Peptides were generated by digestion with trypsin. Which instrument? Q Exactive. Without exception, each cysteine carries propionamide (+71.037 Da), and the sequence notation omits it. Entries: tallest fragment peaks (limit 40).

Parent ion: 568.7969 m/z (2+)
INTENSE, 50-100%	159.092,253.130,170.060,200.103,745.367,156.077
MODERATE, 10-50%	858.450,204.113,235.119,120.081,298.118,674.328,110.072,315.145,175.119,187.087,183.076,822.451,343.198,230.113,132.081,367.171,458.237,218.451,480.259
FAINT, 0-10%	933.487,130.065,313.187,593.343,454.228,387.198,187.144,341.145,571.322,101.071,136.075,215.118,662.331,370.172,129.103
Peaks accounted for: y1 = 156.077, y2 = 253.130, y3 = 367.171, y4 = 480.259, y5 = 593.343, y7 = 822.451, b2 = 315.145, y2-H2O = 235.119, y8-NH3 = 933.487, b2-NH3 = 298.118, int TQL = 343.198, immonium Q = 101.071, immonium H = 110.072, immonium W = 159.092
First choice: WQTQLINPH
Estimated confidence: confident, 99%
PTMs: none
Formula: C52H77N15O14
Intensity explained: 44%
Bond coverage: 6 of 8
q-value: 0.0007
Residues the ladder does not order: W1-Q2, T3-Q4